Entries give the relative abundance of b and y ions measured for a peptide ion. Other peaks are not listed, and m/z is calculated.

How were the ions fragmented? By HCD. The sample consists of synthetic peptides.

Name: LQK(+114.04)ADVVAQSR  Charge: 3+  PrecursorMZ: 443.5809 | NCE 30
175.119;500 "y1",
231.127;300 "y4^2+",
242.150;600 "b2",
262.151;900 "y2",
280.661;200 "y5^2+",
335.680;300 "b5^2+",
385.214;200 "b6^2+",
390.210;2300 "y3",
461.247;9999 "y4",
484.288;400 "b3",
544.296;200 "y9^2+",
555.325;200 "b4",
560.315;3701 "y5",
659.383;500 "y6",
670.352;1100 "b5",
769.420;1899 "b6",
774.410;400 "y7",
845.448;200 "y8",
868.489;100 "b7"

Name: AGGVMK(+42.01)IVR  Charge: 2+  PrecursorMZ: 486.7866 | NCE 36
129.066;1000 "b2",
175.119;1899 "y1",
186.087;1800 "b3",
274.187;1200 "y2",
279.192;100 "y4^2+",
285.156;600 "b4",
344.712;900 "y5^2+",
387.271;2199 "y3",
394.247;100 "y6^2+",
416.196;100 "b5",
557.377;4399 "y4",
688.417;9999 "y5",
787.486;700 "y6",
844.507;1600 "y7",
901.529;1400 "y8"

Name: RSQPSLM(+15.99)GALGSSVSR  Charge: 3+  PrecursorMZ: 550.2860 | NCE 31
175.119;600 "y1",
262.151;400 "y2",
278.646;300 "b5^2+",
335.188;300 "b6^2+",
353.198;300 "y7^2+",
361.219;300 "y3",
372.199;1800 "b3",
408.705;2300 "b7^2+",
437.216;3000 "b8^2+",
448.251;800 "y4",
472.735;1100 "b9^2+",
490.745;200 "y10^2+",
529.277;900 "b10^2+",
535.283;1800 "y5",
556.284;1300 "b5",
592.305;9999 "y6",
639.330;300 "y13^2+",
669.368;3501 "b6",
705.389;5200 "y7",
776.426;700 "y8",
816.403;700 "b7",
833.448;2500 "y9",
873.425;2300 "b8",
944.462;2800 "b9",
980.483;400 "y10"

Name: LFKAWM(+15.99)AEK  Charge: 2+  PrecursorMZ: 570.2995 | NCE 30
147.113;2195 "y1",
261.160;2195 "b2",
347.193;975 "y3",
389.255;488 "b3",
440.223;9755 "y7^2+",
460.292;1950 "b4",
494.228;975 "y4",
513.758;6586 "y8^2+",
646.371;488 "b5",
680.307;3901 "y5",
751.344;9999 "y6",
864.444;732 "b7",
879.439;8534 "y7",
993.486;732 "b8",
1026.508;1708 "y8"

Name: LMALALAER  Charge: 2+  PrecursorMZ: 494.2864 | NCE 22
175.119;200 "y1",
245.132;4399 "b2",
304.162;300 "y2",
316.169;2900 "b3",
372.224;300 "y7^2+",
375.199;1200 "y3",
429.253;700 "b4",
437.744;400 "y8^2+",
488.283;2199 "y4",
500.290;700 "b5",
559.320;4299 "y5",
613.374;300 "b6",
672.404;2500 "y6",
743.441;9999 "y7",
874.482;900 "y8"

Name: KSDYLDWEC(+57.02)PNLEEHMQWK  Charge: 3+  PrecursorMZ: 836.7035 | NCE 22
333.192;2600 "y2",
494.225;2300 "b4",
550.763;2600 "y8^2+",
607.309;3999 "b5",
656.311;9999 "y10^2+",
722.336;7001 "b6",
729.350;2700 "y5",
736.326;8598 "y11^2+",
800.848;3200 "y12^2+",
893.887;4899 "y13^2+",
908.415;2800 "b7",
951.401;2700 "y14^2+",
987.435;6298 "y7",
1024.430;3300 "b16^2+",
1037.457;5600 "b8",
1088.459;3999 "b17^2+",
1181.499;2600 "b18^2+",
1190.504;5698 "y18^2+",
1197.488;6201 "b9",
1311.615;4599 "y10"

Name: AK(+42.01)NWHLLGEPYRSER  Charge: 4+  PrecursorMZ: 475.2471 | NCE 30
175.119;800 "y1",
242.150;1700 "b2",
340.169;1000 "b5^2+",
356.193;200 "b3",
396.711;200 "b6^2+",
404.209;2600 "y6^2+",
452.905;3200 "y11^3+",
497.241;3200 "y8^2+",
514.932;1300 "y12^3+",
542.272;300 "b4",
552.946;3999 "y13^3+",
553.783;5898 "y9^2+",
609.648;6000 "y14^3+",
610.325;9999 "y10^2+",
678.855;4099 "y11^2+",
771.894;900 "y12^2+",
828.916;300 "y13^2+"

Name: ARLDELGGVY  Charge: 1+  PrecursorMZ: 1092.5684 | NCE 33
182.081;300 "y1",
228.146;1300 "b2",
341.230;600 "b3",
456.257;9999 "b4",
508.277;200 "y5",
585.299;3999 "b5",
698.383;900 "b6",
755.405;800 "b7",
812.426;1700 "b8",
911.495;1800 "b9",
1021.531;200 "y9"

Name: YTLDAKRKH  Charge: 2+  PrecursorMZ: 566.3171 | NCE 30
156.077;9999 "y1",
265.118;5000 "b2",
320.206;1428 "y5^2+",
377.720;2142 "y6^2+",
434.262;6430 "y7^2+",
440.273;1428 "y3",
484.785;5000 "y8^2+",
488.782;2856 "b8^2+",
493.229;1428 "b4",
568.368;1428 "y4",
639.405;3571 "y5",
754.432;5712 "y6",
848.462;714 "b7",
867.516;5712 "y7",
968.564;714 "y8",
976.557;5712 "b8"

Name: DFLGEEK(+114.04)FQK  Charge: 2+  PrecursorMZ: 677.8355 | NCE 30
147.113;1300 "y1",
263.103;5898 "b2",
275.171;400 "y2",
376.187;400 "b3",
422.240;900 "y3",
490.246;600 "y7^2+",
546.788;3100 "y8^2+",
620.322;300 "y9^2+",
664.378;900 "y4",
793.420;1999 "y5",
922.463;1600 "y6",
979.484;9999 "y7",
1092.568;2300 "y8"

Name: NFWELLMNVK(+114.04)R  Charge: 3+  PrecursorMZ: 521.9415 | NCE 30
175.119;1800 "y1",
258.666;600 "y3^2+",
262.119;1899 "b2",
381.208;1600 "y5^2+",
417.257;3701 "y2",
448.198;1100 "b3",
516.325;2900 "y3",
577.241;2199 "b4",
630.368;9999 "y4",
651.853;600 "y9^2+",
690.325;1300 "b5",
725.387;700 "y10^2+",
761.409;7699 "y5",
803.409;1200 "b6",
874.493;3899 "y6",
987.577;3000 "y7",
1116.619;1000 "y8"

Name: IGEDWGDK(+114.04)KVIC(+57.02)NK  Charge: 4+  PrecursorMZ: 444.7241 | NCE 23
171.113;400 "b2",
261.156;200 "y2",
300.155;100 "b3",
317.173;100 "y5^2+",
335.195;500 "y7^3+",
373.538;200 "y8^3+",
381.221;100 "y6^2+",
392.545;300 "y9^3+",
415.182;800 "b4",
421.186;500 "y3",
454.571;1600 "y10^3+",
492.914;700 "y11^3+",
502.289;1700 "y7^2+",
534.270;600 "y4",
535.928;1300 "y12^3+",
543.928;100 "b13^3+",
554.935;9999 "y13^3+",
559.803;1100 "y8^2+",
588.314;4399 "y9^2+",
633.339;400 "y5",
681.353;2199 "y10^2+",
738.867;4299 "y11^2+",
773.310;200 "b7",
803.388;100 "y12^2+"

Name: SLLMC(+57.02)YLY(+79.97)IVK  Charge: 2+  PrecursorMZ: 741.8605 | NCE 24
147.113;1899 "y1",
201.123;6699 "b2",
246.181;600 "y2",
314.207;8500 "b3",
359.265;500 "y3",
445.248;800 "b4",
519.740;1899 "y7^2+",
585.260;5000 "y8^2+",
602.295;2099 "y4",
605.279;700 "b5",
641.802;8197 "y9^2+",
715.379;2099 "y5",
768.342;500 "b6",
878.442;5200 "y6",
1038.473;8798 "y7",
1169.513;9999 "y8",
1282.598;3601 "y9"

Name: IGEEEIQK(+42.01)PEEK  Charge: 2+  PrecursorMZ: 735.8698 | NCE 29
147.113;6000 "y1",
171.113;2099 "b2",
276.155;700 "y2",
300.155;1899 "b3",
429.198;800 "b4",
502.251;9999 "y4",
558.241;2600 "b5",
671.325;700 "b6",
672.356;5497 "y5",
800.415;4499 "y6",
913.499;4699 "y7",
969.489;700 "b8",
1042.542;3999 "y8",
1171.584;2500 "y9",
1324.627;1999 "b11",
1357.648;2600 "y11"